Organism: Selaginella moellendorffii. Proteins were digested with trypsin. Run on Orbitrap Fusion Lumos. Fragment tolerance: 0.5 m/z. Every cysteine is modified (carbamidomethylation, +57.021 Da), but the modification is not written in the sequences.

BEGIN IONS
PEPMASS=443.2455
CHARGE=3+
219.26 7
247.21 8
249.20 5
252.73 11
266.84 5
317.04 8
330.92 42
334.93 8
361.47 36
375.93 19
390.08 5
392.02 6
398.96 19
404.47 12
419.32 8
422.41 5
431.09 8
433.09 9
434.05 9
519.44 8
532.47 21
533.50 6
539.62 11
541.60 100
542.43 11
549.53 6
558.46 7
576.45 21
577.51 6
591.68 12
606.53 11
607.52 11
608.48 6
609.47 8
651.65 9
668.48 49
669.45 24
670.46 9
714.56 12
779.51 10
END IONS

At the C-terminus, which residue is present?
The residue is lysine (K).

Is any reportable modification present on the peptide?
Yes. To report: oxidation on M8.

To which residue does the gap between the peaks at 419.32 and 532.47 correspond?
Between the peaks lies a gap of 113.15, matching leucine or isoleucine (L/I), for which the residue mass is 113.08.

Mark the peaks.
b(5)^2 (266.84), b(6)^2 (330.92), y(6)^2 (334.93), y(7)^2 (398.96), b(4) (419.32), b(8)^2 (433.09), b(5) (532.47), b(5)+i (533.50), y(10)^2 (539.62), b(11)^2 (591.68), y(6) (668.48), y(6)+i (669.45)

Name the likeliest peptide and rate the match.
IHPALQGM[Oxidation]FGLK
Probability correct: 0.99
Alternative assignments: n/a